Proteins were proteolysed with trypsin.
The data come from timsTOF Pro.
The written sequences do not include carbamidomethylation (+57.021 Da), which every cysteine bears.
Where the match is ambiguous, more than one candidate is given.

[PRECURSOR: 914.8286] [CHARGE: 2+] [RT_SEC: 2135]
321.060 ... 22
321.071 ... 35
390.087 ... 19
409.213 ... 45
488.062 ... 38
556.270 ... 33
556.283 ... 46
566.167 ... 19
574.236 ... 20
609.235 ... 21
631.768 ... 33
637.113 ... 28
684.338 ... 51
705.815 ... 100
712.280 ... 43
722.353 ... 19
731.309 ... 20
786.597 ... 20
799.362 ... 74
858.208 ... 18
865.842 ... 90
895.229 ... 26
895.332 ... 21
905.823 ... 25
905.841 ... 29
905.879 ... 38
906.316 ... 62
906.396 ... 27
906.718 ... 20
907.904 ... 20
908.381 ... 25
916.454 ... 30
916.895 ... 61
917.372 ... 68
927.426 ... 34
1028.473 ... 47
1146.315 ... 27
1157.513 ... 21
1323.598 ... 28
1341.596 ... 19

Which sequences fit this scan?
CCS[Phospho]PSETQDGAFSFR, very strong

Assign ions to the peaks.
409.213  y3
556.283  y4
684.338  y6
799.362  y7
927.426  y8
1028.473  y9
1157.513  y10
1341.596  y12
321.071  b2
488.062  b3
1323.598  y12-H2O
705.815  y13-H3PO4^2
390.087  b3-H3PO4
865.842  parent-H3PO4^2
905.823  parent-H2O^2
906.316  parent-NH3^2

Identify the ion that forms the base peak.
That peak, m/z 705.815, is y13-H3PO4^2: the last 13 residues (SPSETQDGAFSFR), charge 2+ after loss of phosphoric acid.

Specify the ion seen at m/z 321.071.
The signal at m/z 321.071 corresponds to b2, namely the first 2 residues (CC), charge 1+.